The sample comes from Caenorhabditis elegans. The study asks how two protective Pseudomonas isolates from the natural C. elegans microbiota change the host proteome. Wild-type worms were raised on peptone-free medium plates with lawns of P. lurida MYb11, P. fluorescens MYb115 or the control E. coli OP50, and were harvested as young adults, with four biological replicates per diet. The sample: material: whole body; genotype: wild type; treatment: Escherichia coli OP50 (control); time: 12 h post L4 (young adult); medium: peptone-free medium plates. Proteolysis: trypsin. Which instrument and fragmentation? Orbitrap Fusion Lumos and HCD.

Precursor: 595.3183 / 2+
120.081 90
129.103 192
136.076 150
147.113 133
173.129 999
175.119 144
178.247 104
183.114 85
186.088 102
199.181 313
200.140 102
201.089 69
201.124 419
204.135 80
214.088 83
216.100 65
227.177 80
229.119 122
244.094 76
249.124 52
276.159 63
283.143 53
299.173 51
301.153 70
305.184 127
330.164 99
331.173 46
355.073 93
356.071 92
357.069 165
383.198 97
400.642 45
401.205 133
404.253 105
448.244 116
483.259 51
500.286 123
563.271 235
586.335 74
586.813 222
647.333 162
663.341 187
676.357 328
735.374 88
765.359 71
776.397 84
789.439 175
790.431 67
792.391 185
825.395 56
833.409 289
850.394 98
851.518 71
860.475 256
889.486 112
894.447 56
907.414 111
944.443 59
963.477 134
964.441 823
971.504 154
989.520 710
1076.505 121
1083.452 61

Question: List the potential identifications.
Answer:
* TVEAILDTAEK - 99%

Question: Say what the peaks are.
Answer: 129.103 y1-H2O | 147.113 y1 | 173.129 a2 | 183.114 b2-H2O | 199.181 internal IL-CO | 201.089 internal EA | 201.124 b2 | 227.177 internal IL | 229.119 internal VE | 276.159 y2 | 330.164 b3 | 383.198 b4-H2O | 401.205 b4 | 448.244 y4 | 563.271 y5 | 586.813 parent-NH3++ | 676.357 y6 | 789.439 y7 | 860.475 y8 | 971.504 y9-H2O | 989.520 y9

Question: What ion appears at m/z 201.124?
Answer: Peak at m/z 201.124, assigned b2: the first 2 residues (TV), charge 1+.

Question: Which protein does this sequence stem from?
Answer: Vinculin (deb-1, P19826), residues 634 to 644.

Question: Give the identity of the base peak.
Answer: At m/z 173.129 the ion is a2, which denotes the first 2 residues (TV), charge 1+, minus CO.